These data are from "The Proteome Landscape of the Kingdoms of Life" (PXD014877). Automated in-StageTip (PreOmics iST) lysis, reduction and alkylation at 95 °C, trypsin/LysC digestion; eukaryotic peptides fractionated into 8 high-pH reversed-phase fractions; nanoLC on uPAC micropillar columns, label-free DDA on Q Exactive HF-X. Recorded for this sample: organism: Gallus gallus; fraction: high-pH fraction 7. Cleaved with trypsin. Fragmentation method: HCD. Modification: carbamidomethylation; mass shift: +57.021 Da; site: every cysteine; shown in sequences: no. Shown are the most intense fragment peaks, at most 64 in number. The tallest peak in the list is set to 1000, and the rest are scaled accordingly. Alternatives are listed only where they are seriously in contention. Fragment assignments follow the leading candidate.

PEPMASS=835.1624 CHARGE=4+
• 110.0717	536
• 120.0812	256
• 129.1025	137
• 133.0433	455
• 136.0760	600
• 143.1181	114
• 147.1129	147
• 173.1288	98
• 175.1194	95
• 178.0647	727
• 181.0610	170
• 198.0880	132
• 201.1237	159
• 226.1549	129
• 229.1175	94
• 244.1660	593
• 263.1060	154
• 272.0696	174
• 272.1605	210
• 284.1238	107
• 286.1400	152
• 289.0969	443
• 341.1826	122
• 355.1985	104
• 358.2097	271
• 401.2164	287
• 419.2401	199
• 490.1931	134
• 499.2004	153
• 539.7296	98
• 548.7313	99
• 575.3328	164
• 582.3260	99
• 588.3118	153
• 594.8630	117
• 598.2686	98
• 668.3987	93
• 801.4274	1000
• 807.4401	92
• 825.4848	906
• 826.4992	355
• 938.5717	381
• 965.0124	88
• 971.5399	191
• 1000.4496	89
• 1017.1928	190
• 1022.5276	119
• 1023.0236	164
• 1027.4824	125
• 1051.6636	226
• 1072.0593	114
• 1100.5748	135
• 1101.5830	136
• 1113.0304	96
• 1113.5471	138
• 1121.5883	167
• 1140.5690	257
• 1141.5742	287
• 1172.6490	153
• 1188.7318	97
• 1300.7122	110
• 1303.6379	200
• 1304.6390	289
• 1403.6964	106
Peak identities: 110.0717 [imm(H)] | 120.0812 [imm(F)] | 129.1025 [y1-H2O] | 133.0433 [a1] | 136.0760 [imm(Y)] | 147.1129 [y1] | 173.1288 [TV-CO internal] | 201.1237 [TV internal] | 226.1549 [y2-H2O] | 229.1175 [VE internal] | 244.1660 [y2] | 263.1060 [DF internal] | 272.0696 [b2-NH3] | 289.0969 [b2] | 341.1826 [y3-NH3] | 355.1985 [LPSG internal] | 358.2097 [y3] | 490.1931 [b10-H2O^2] | 499.2004 [b10^2] | 539.7296 [b11-H2O^2] | 548.7313 [b11^2] | 582.3260 [PSGIIN internal] | 594.8630 [y11^2] | 598.2686 [b12^2] | 668.3987 [y12^2] | 807.4401 [y14^2] | 825.4848 [y8] | 938.5717 [y9] | 965.0124 [y17^2] | 1017.1928 [y29^3] | 1022.5276 [y18^2] | 1023.0236 [y18^2 isotope] | 1051.6636 [y10] | 1072.0593 [y19^2] | 1121.5883 [y20^2]
Plausible peptides:
- CQGGNNAGHTVVVDSVEYDFHLLPSGIINPK - very strong, 99%
Modified residues: only the fixed ones | Calculated mass: 3336.6197 Da | Explained intensity: 55% | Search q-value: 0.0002 | Precursor neutral mass: 3336.620 Da